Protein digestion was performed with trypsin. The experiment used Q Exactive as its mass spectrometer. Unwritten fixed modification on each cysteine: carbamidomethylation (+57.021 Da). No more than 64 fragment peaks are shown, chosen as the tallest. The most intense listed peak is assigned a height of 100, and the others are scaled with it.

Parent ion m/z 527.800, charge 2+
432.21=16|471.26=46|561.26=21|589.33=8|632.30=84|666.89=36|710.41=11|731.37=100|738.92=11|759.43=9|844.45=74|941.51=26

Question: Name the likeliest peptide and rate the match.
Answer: LPLVAEAADR [99%]

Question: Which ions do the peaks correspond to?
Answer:
* 561.26 = y(5)+
* 632.30 = y(6)+
* 731.37 = y(7)+
* 844.45 = y(8)+
* 941.51 = y(9)+
* 471.26 = y(9)++

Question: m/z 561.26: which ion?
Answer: The signal at m/z 561.26 is annotated y(5)+: the last 5 residues (EAADR), charge 1+.

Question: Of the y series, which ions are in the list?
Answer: y5, y6, y7, y8 and y9.

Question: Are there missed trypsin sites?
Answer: None were missed.